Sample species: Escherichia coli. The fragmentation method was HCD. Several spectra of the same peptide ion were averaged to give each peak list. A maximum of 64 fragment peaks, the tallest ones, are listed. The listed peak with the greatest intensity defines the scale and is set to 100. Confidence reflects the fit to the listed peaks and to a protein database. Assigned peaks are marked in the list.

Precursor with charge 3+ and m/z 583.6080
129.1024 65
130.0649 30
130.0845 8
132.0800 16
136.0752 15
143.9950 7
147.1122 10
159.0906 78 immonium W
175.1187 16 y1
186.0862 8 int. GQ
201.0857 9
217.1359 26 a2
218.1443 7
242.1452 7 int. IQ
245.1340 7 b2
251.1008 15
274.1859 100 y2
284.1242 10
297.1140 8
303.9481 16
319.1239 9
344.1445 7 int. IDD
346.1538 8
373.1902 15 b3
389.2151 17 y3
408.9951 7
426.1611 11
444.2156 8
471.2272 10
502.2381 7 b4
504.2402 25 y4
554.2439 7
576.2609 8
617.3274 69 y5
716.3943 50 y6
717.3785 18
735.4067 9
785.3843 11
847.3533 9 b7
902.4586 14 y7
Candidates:
1. MIQEGQC[+57.0215]WVIDDVR: firm
Mods: carbamidomethylation on C7 | Molecular formula: C74H117N21O24S2 | Calculated monoisotopic mass: 1747.8022 Da | Bonds covered: 10 of 13 | From protein: Uncharacterized lipoprotein YbjP (ybjP, P75818) | Position in protein: 138-151 | Organism: Escherichia coli | Stretches of unproven order: M1-I2, G5-C7